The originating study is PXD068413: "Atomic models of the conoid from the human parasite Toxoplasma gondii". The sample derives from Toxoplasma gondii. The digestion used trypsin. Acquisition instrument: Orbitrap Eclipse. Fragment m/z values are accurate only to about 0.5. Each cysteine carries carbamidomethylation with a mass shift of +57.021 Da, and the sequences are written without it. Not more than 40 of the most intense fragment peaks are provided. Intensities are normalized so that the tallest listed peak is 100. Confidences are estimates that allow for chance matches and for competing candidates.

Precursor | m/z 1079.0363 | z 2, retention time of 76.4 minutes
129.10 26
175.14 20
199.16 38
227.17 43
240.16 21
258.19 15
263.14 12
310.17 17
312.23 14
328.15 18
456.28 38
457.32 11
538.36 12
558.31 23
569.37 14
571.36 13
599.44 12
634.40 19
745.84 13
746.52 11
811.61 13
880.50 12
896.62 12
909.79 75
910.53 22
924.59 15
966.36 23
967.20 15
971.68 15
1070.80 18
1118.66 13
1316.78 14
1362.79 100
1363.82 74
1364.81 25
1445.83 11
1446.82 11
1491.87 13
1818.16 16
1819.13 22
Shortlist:
* KEDLLLESGEYFVTEEQK (strong, 90%)
Calculated monoisotopic mass: 2156.0525 Da
Bond coverage: 6 of 17
Protein match: KRR1 small subunit processome component (TGME49_262070, A0A125YI24)
Location: 294-311
Organism: Toxoplasma gondii
Measured neutral mass: 2156.058 Da
Stretches of unproven order: K1-E2, D3-L5, S8-Y11, F12-V13, T14-K18
Peak assignments:
* 634.40 = y5
* 880.50 = y7
* 1316.78 = y11
* 1445.83 = y12
* 258.19 = b2
* 599.44 = b5
* 129.10 = y1-H2O
* 240.16 = b2-H2O
* 910.53 = b8-H2O
* 571.36 = a5
* 1446.82 = y12 isotope